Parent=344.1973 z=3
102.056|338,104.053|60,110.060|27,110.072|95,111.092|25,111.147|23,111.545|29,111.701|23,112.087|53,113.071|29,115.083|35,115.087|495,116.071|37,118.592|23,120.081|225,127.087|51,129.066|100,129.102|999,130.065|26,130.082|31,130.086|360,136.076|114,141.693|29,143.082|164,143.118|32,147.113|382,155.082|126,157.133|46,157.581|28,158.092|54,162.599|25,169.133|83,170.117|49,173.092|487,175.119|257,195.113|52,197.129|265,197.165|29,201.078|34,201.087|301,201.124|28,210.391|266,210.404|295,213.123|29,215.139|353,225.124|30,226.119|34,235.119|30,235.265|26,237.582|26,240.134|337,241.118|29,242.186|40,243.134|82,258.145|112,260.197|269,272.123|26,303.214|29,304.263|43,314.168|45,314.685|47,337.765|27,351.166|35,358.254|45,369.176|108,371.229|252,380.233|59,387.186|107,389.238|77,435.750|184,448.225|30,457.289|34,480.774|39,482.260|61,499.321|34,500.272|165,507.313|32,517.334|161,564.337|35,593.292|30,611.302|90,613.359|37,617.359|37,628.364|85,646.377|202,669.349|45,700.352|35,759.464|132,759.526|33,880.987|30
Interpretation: AAEIEKELK (confidence 99%)
Molecular formula: C45H79N11O16
Theoretical neutral mass: 1029.5706 Da
Mass error: -0.5 ppm
Intensity explained: 47%
Bonds covered: 7 of 8
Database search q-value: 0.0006
Matched peaks: immonium E 102.056 | a_2 115.087 | y_1-H2O 129.102 | y_1-NH3 130.086 | b_2 143.082 | y_1 147.113 | y_2-H2O 242.186 | y_2 260.197 | b_3 272.123 | y_5-H2O++ 314.685 | internal-EKE-H2O 369.176 | y_3-H2O 371.229 | y_6++ 380.233 | internal-EKE 387.186 | y_3 389.238 | y_7-H2O++ 435.750 | y_4-H2O 499.321 | internal-EIEK 500.272 | y_4 517.334 | y_5-H2O 628.364 | y_5 646.377 | y_6 759.464

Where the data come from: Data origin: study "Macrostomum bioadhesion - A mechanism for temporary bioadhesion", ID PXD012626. Organism of origin: Macrostomum lignano. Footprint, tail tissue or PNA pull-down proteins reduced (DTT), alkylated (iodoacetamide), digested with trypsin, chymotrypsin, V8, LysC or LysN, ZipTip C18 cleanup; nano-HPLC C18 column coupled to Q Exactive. Sample details: strain: DV1. Proteins were subjected to digestion with trypsin. Mass spectrometer: Q Exactive. Fragmentation method: HCD.